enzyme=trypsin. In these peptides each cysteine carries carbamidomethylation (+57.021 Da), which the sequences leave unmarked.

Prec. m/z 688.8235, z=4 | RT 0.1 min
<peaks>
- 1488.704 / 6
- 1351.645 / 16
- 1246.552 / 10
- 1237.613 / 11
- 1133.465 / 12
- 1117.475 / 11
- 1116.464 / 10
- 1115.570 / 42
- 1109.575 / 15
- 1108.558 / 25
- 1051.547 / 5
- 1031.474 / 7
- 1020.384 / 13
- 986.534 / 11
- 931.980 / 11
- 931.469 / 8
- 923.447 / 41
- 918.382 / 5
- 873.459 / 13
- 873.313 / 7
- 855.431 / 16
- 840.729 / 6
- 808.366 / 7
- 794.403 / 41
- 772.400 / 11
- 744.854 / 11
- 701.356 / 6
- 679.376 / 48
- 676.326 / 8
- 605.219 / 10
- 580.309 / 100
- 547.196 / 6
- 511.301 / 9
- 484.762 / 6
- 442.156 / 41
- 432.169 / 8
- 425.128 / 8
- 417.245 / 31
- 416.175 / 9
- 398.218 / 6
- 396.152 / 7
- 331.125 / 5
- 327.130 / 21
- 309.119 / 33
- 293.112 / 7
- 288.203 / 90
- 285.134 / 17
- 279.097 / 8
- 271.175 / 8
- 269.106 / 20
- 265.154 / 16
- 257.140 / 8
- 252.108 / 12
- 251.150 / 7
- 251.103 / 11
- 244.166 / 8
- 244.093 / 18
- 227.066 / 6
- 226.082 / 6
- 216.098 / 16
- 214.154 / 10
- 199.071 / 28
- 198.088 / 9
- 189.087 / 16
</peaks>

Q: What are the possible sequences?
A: ESQDYMHFLLHNEGKEDVYEIR
Reliability: confident, 99%

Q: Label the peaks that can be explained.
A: 189.087 a(2), 198.088 int. SQ-H2O, 199.071 b(2)-H2O, 216.098 int. SQ, 244.093 int. QD, 251.103 int. DY-CO, 251.150 int. LH, 252.108 int. HN, 257.140 int. HF-CO, 269.106 int. MH, 271.175 y(2)-NH3, 279.097 int. DY, 285.134 int. HF, 288.203 y(2), 293.112 int. YE, 327.130 b(3)-H2O, 331.125 int. SQD, 398.218 int. HFL, 416.175 int. MHF, 417.245 y(3), 432.169 int. YMH, 442.156 b(4)-H2O, 511.301 int. HFLL, 547.196 int. DYMH, 580.309 y(4), 605.219 b(5)-H2O, 676.326 y(11)²⁺, 679.376 y(5), 744.854 y(12)²⁺, 794.403 y(6), 873.313 b(7)-H2O, 923.447 y(7), 931.469 y(15)²⁺, 931.980 y(15)²⁺+i, 1020.384 b(8)-H2O, 1051.547 y(8), 1108.558 y(9), 1109.575 y(9)+i, 1133.465 b(9)-H2O, 1237.613 y(10), 1246.552 b(10)-H2O, 1351.645 y(11), 1488.704 y(12)

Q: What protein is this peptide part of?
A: Fumarate reductase flavoprotein subunit (frdA, O06913, Helicobacter pylori), residues 473 to 494.

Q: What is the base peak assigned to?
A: m/z 580.309, ion y(4), the last 4 residues (YEIR), charge 1+.